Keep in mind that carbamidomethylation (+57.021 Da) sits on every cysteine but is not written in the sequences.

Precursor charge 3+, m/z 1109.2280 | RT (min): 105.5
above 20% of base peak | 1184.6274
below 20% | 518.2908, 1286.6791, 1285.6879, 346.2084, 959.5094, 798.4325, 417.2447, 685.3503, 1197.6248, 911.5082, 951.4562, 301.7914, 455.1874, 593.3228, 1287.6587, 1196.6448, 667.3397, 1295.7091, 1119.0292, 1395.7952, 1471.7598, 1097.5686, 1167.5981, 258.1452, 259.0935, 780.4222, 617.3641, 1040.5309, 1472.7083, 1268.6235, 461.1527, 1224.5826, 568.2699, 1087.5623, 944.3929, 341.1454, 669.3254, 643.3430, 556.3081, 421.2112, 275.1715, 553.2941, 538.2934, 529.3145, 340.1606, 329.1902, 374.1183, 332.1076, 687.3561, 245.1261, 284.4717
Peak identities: 258.15 is y2-NH3, 259.09 is internal EE, 275.17 is y2, 332.11 is internal SDE, 340.16 is internal PQN, 346.21 is y3, 374.12 is internal DEE, 417.24 is y4, 455.19 is internal PQND, 461.15 is internal SDEE, 518.29 is y5, 538.29 is b7-H2O, 556.31 is b7, 568.27 is internal PQNDL, 617.36 is y6, 643.34 is y12^2+, 667.34 is b8-H2O, 685.35 is b8, 780.42 is b9-H2O, 798.43 is b9, 911.51 is b10, 959.51 is y9, 1087.56 is y10, 1097.57 is b12, 1167.60 is y11-NH3, 1184.63 is y11, 1196.64 is b13, 1268.62 is y12-NH3, 1285.69 is y12, 1295.71 is b14, 1471.76 is y13
Leading candidate: AGGLSGIEIIEGVVVSDEEWTPQNDLVTAAQK, near certain, 99%
PTMs: none
Elemental formula: C145H233N37O52
Backbone bonds with an ion: 17 of 31
From protein: AMP-dependent synthetase/ligase domain-containing protein (SMACR_01764, A0A8S9A0U6)
Location: 653-684
Order not shown by the fragments: A1-I7, E11-G12, V15-E19, N24-L26, Q31-K32

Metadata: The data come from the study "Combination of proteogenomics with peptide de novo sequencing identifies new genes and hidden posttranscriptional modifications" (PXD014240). In terms of species, the sample is from Sordaria macrospora. Conditions of this sample: strain: R19027 (wild type); genotype: wild type; genome: PRJNA391581; material: mycelium; time: 7 days; medium: BMM liquid medium; method: trypsin digestion, pH 8. The peptides come from proteins digested with trypsin.